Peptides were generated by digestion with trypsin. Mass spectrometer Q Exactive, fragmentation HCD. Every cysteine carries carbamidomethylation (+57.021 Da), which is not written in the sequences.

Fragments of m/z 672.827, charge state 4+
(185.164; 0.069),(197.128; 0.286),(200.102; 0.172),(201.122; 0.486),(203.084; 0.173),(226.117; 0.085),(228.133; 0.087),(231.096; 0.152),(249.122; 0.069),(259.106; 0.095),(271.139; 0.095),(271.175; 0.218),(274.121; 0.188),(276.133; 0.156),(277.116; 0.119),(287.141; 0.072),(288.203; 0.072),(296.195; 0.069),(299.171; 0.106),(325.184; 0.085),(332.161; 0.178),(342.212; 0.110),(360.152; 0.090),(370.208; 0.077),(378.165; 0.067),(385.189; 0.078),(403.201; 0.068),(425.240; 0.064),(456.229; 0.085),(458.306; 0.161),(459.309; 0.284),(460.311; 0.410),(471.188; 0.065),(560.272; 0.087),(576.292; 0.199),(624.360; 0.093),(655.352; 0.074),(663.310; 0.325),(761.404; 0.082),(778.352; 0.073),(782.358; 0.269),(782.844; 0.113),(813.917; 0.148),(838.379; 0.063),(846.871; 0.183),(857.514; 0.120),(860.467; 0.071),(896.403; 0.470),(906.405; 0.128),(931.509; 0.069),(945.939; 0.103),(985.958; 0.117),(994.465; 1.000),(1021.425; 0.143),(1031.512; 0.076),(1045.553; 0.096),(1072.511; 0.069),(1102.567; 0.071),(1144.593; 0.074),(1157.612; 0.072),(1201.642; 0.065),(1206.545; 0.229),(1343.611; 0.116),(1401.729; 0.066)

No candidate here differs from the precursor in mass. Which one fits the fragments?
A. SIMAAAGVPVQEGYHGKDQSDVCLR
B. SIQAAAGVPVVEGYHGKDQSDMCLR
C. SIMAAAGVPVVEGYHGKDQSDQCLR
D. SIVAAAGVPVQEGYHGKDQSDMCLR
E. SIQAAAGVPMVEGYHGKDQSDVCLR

The answer is SIMAAAGVPVVEGYHGKDQSDQCLR, option C. Matches (b and y ions) = 9 for A, 2 for B, 17 for C, 2 for D and 2 for E.

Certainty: 0.99
Labelled peaks: 197.128 [internal VP], 200.102 [internal AAG], 201.122 [b2+], 203.084 [internal MA], 228.133 [internal AGV], 271.139 [internal AAAG], 271.175 [y2-NH3+], 274.121 [internal CL], 288.203 [y2+], 296.195 [internal VPV], 299.171 [internal AAGV], 325.184 [internal AGVP], 332.161 [b3+], 385.189 [b4-H2O+], 403.201 [b4+], 425.240 [internal PVVE], 456.229 [b5-H2O+], 576.292 [y4+], 663.310 [y17+++], 778.352 [y6+], 782.358 [y13++], 846.871 [y14++], 896.403 [y15++], 906.405 [y7+], 945.939 [y16++], 985.958 [y17-NH3++], 994.465 [y17++], 1021.425 [y8+], 1072.511 [y19++], 1206.545 [y10+], 1343.611 [y11+]